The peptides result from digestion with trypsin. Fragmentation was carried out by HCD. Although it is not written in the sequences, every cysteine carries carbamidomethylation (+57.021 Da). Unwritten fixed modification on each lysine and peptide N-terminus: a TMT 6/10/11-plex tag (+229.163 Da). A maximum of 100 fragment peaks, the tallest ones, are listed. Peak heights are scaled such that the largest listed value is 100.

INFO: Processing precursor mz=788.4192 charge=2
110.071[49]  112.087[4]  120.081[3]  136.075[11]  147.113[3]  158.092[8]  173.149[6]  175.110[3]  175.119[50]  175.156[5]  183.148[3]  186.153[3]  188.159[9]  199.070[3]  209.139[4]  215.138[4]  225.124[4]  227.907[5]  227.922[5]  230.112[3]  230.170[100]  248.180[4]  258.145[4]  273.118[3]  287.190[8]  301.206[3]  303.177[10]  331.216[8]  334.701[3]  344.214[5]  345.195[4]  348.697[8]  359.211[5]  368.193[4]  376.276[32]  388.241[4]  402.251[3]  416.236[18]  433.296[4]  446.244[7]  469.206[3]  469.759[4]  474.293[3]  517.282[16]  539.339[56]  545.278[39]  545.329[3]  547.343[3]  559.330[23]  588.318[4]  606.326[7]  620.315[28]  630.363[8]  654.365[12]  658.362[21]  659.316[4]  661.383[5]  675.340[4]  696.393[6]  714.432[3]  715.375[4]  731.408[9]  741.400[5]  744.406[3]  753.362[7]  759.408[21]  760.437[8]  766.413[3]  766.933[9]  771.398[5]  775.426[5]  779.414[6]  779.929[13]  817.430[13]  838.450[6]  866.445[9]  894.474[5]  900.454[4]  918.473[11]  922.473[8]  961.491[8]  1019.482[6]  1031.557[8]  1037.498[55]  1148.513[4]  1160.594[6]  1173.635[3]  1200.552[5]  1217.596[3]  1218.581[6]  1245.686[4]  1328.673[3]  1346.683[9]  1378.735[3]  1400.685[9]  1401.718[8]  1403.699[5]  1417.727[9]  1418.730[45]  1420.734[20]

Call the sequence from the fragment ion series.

The precursor has m/z 788.4192 and charge 2+, which gives a neutral mass of 1574.824 Da.

y ladder as read from the C-terminus, with water plus a proton (19.018) as the base:
y1 376.276: +357.258 = K(+229.16)
y2 539.339: +163.063 = Y
y3 654.365: +115.026 = D
y4 817.430: +163.065 = Y
y5 918.473: +101.043 = T
y6 1031.557: +113.084 = L/I
y7 1160.594: +129.037 = E
From: last y ion; to: whole peptide (MH+); difference: 415.24 = a mass that would fit W, or A + D, or E + G, after taking off the terminal +229.16

b-ion series, N-terminus onward, starting at 1.007 (a proton):
b1 287.190: +286.183 = G with the terminal +229.16
b2 416.236: +129.046 = E
b3 545.278: +129.042 = E
b4 658.362: +113.084 = L/I
b5 759.408: +101.046 = T
b6 922.473: +163.065 = Y
b7 1037.498: +115.025 = D
b8 1200.552: +163.054 = Y
The last b ion falls 357.27 short of MH+ minus water, which corresponds to K(+229.16)

The peptide comes out as GEELTYDYK, calculated mass 1574.823 Da. These steps cannot tell L from I.

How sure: 0.99
Annotation: 136.075 is imm Y, 230.170 is whole tag, 287.190 is b(1), 376.276 is y(1), 388.241 is a(2), 416.236 is b(2), 517.282 is a(3), 539.339 is y(2), 545.278 is b(3), 630.363 is a(4), 654.365 is y(3), 658.362 is b(4), 731.408 is a(5), 741.400 is b(5)-H2O, 759.408 is b(5), 779.414 is precursor-H2O 2+, 817.430 is y(4), 894.474 is a(6), 900.454 is y(5)-H2O, 918.473 is y(5), 922.473 is b(6), 1019.482 is b(7)-H2O, 1031.557 is y(6), 1037.498 is b(7), 1160.594 is y(7), 1200.552 is b(8)